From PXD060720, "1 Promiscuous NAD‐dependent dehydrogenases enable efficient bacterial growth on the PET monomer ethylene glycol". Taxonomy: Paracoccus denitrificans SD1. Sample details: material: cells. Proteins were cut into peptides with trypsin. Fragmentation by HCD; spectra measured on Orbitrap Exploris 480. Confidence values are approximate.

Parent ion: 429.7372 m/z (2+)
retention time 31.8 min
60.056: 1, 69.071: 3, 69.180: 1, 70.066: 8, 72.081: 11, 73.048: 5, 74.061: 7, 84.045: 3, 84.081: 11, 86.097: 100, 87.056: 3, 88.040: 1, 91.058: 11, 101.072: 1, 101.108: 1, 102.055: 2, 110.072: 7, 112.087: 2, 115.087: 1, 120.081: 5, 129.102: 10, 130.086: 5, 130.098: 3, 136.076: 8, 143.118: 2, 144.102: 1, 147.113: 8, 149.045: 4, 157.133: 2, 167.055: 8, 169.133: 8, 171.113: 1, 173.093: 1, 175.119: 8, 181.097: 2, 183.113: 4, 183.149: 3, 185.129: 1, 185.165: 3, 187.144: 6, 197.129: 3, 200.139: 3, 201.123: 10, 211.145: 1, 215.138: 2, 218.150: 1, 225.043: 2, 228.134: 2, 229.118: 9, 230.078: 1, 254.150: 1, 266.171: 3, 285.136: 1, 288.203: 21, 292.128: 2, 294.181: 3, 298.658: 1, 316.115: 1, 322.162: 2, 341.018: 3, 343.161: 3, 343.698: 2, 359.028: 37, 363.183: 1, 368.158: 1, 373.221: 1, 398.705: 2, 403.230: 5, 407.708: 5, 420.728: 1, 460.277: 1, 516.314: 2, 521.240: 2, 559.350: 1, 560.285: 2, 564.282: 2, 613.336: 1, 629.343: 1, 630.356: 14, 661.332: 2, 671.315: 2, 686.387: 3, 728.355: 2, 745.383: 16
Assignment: IDNIDLR, 99%
Intensity explained: 45%
Backbone bonds with an ion: 6 of 6
Protein: Lipid A ABC exporter family, fused ATPase and inner membrane subunits (Pden_2002, A1B3K0)
Position in protein: 411-417
Order not fixed by the main ion series: none
Annotated peaks: 86.097 (imm(L/I)), 288.203 (y2), 745.383 (y6), 630.356 (y5), 201.123 (a2), 229.118 (b2), 175.119 (y1), 403.230 (y3), 200.139 (internal NI-CO), 343.161 (b3), 87.056 (imm(N)), 728.355 (y6-NH3), 516.314 (y4), 228.134 (internal NI), 112.087 (imm(R-NH3)), 420.728 (p-H2O++), 613.336 (y5-NH3), 88.040 (imm(D)), 230.078 (internal DN)